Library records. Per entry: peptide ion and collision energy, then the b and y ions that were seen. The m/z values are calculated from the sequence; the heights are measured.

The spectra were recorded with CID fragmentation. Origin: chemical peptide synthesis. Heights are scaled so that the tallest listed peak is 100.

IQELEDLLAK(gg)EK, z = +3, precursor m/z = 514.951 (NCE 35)
242.150 9 b2
276.155 8 y2
295.169 9 y4²⁺
351.711 29 y5²⁺
371.193 3 b3
408.253 9 y6²⁺
465.766 3 y7²⁺
484.277 4 b4
518.293 16 y3
530.288 1 y8²⁺
586.830 6 y9²⁺
589.330 100 y4
613.319 4 b5
634.348 2 b10²⁺
651.351 38 y10²⁺
698.870 1 b11²⁺
702.414 27 y5
715.380 25 y11²⁺
728.346 32 b6
815.499 1 y6
841.430 57 b7
930.525 1 y7
954.514 5 b8
1025.551 1 b9

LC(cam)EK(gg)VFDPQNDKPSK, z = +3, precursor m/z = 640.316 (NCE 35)
274.122 4 b2
331.198 6 y3
344.685 3 y6²⁺
403.165 2 b3
446.223 1 b6²⁺
457.241 100 y8²⁺
459.293 8 y4
503.737 2 b7²⁺
514.754 8 y9²⁺
552.263 2 b8²⁺
574.320 3 y5
588.288 10 y10²⁺
616.292 4 b9²⁺
645.302 1 b4
688.362 8 y6
730.827 2 b11²⁺
744.371 8 b5
758.891 11 y12²⁺
794.875 1 b12²⁺
816.421 2 y7
823.413 38 y13²⁺
886.917 3 b14²⁺
891.439 4 b6
903.428 10 y14²⁺
913.474 9 y8
1006.466 26 b7
1028.501 2 y9

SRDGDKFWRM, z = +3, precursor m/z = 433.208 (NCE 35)
150.058 3 y1
244.140 9 b2
306.159 14 y2
320.157 58 y4²⁺
330.159 4 b6²⁺
359.167 48 b3
384.205 61 y5²⁺
403.693 60 b7²⁺
416.189 13 b4
441.718 1 y6²⁺
470.229 60 y7²⁺
492.239 100 y3
496.733 3 b8²⁺
527.742 6 y8²⁺
531.216 69 b5
574.783 12 b9²⁺
639.307 73 y4
659.311 38 b6

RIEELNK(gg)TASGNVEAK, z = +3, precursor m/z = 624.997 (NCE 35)
200.121 2 b3²⁺
218.150 12 y2
270.192 4 b2
347.193 5 y3
399.235 17 b3
438.725 1 y9²⁺
446.261 3 y4
499.275 46 b7²⁺
528.278 40 b4
549.799 26 b8²⁺
559.794 24 y10²⁺
560.304 9 y5
585.317 25 b9²⁺
616.815 5 y11²⁺
617.325 29 y6
641.362 45 b5
657.344 2 b11²⁺
673.357 9 y12²⁺
704.357 92 y7
714.365 4 b12²⁺
737.878 4 y13²⁺
755.405 66 b6
763.900 9 b13²⁺
775.394 100 y8
802.400 2 y14²⁺
828.421 37 b14²⁺
858.942 6 y15²⁺
863.940 7 b15²⁺
876.442 65 y9
997.543 5 b7
1098.590 1 b8
1118.580 2 y10

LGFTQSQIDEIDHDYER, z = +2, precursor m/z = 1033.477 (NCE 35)
304.162 1 y2
419.229 3 b4
467.225 38 y3
547.287 6 b5
582.252 22 y4
634.320 3 b6
652.791 1 y10²⁺
716.821 2 y11²⁺
719.311 92 y5
742.854 1 b13²⁺
760.337 5 y12²⁺
762.378 8 b7
800.368 1 b14²⁺
824.366 3 y13²⁺
834.338 78 y6
875.462 50 b8
947.422 37 y7
948.424 29 y15²⁺
976.935 17 y16²⁺
990.489 23 b9
1076.464 65 y8
1119.532 9 b10
1191.491 100 y9
1232.616 9 b11
1304.575 56 y10
1347.643 17 b12
1432.634 20 y11
1484.702 19 b13
1519.666 49 y12
1599.729 26 b14
1647.724 5 y13
1748.772 2 y14
1762.792 5 b15
1891.834 11 b16

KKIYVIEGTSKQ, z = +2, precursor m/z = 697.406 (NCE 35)
257.197 4 b2
275.171 3 y2
362.203 3 y3
370.281 8 b3
463.251 2 y4
520.273 19 y5
533.345 9 b4
560.324 2 b10²⁺
569.311 1 y10²⁺
624.372 100 b11²⁺
632.413 26 b5
633.359 57 y11²⁺
649.315 17 y6
745.497 25 b6
762.399 29 y7
861.468 16 y8
874.540 25 b7
931.561 4 b8
1024.531 33 y9
1032.609 14 b9
1119.641 22 b10
1137.615 35 y10
1247.736 20 b11
1265.710 9 y11

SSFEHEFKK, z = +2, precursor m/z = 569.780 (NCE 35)
175.071 2 b2
275.208 8 y2
276.163 13 y4²⁺
294.624 2 b5²⁺
322.140 4 b3
344.692 8 y5²⁺
409.214 5 y6²⁺
422.276 33 y3
451.182 7 b4
482.748 100 y7²⁺
496.727 7 b8²⁺
526.264 26 y8²⁺
551.319 50 y4
588.241 19 b5
688.378 66 y5
717.284 58 b6
817.420 32 y6
864.352 61 b7
964.489 20 y7
992.447 66 b8

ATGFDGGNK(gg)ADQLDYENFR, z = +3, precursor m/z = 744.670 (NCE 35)
322.187 4 y2
364.672 2 y5²⁺
377.182 5 b4
422.185 1 y6²⁺
436.230 14 y3
478.727 3 y7²⁺
481.720 1 b9²⁺
492.209 13 b5
517.239 3 b10²⁺
542.757 8 y8²⁺
549.230 3 b6
565.273 31 y4
574.752 9 b11²⁺
600.270 11 y9²⁺
606.252 3 b7
635.789 5 y10²⁺
638.781 14 b12²⁺
695.323 16 b13²⁺
728.336 44 y5
752.837 3 b14²⁺
756.857 6 y11²⁺
813.879 8 y12²⁺
834.368 10 b15²⁺
842.390 8 y13²⁺
843.363 100 y6
870.900 36 y14²⁺
898.890 4 b16²⁺
928.414 36 y15²⁺
955.911 2 b17²⁺
956.447 40 y7
962.433 8 b9
1001.948 7 y16²⁺
1030.459 41 y17²⁺
1033.470 9 b10
1084.506 9 y8
1148.497 7 b11
1199.533 7 y9
1270.570 3 y10
1276.555 2 b12

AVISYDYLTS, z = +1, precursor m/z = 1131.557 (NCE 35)
483.245 1 y4
534.292 3 b5
649.319 11 b6
761.335 4 y6
812.383 48 b7
848.367 7 y7
925.467 70 b8
961.451 6 y8
1026.514 100 b9